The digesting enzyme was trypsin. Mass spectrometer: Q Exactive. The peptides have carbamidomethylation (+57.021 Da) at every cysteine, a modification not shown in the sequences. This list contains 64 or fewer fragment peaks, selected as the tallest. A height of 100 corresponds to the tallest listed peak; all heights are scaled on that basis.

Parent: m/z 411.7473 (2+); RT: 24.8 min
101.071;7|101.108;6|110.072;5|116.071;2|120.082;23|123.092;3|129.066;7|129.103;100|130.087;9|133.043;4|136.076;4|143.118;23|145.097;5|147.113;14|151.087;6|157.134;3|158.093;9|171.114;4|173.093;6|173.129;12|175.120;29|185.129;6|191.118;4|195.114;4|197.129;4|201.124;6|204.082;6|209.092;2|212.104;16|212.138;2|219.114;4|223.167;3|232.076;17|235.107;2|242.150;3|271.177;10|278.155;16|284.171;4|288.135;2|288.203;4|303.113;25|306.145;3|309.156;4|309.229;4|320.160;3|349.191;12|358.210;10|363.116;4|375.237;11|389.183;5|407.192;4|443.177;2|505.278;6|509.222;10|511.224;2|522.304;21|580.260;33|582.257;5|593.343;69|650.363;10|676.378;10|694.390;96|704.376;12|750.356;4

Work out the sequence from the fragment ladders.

A precursor at m/z 411.7473 with charge 2+ means a neutral mass of 821.480 Da.

y series, read from the C-terminus, starting from water plus a proton (19.018):
y1 175.120: +156.102 = R
y2 288.203: +113.083 = L/I
y3 375.237: +87.034 = S
y4 522.304: +147.067 = F
y5 593.343: +71.039 = A
y6 694.390: +101.047 = T
Final y -> MH+: 128.10 = K

The peptide KTAFSIR is the match, with a theoretical mass of 821.476 Da. The mass differences alone cannot distinguish L from I.

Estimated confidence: high, 99%
Peak identities: 694.39: y6, 593.34: y5, 175.12: y1, 120.08: imm. F, 522.30: y4, 173.13: internal SI-CO, 375.24: y3, 676.38: y6-H2O, 358.21: y3-NH3, 271.18: y2-NH3, 158.09: y1-NH3, 101.11: a1, 173.09: internal TA, 505.28: y4-NH3, 201.12: internal SI, 145.10: internal TA-CO, 288.20: y2, 191.12: internal AF-CO, 407.19: internal TAFS, 219.11: internal AF, 306.15: internal AFS, 320.16: internal TAF, 212.14: b2-H2O, 288.14: internal AFS-H2O, 235.11: internal FS
Probable second peptide in the scan: AGIACAMK (2+, m/z 411.21): 129.07: b2, 147.11: y1, 242.15: b3, 278.16: y2, 349.19: y3, 509.22: y4, 580.26: y5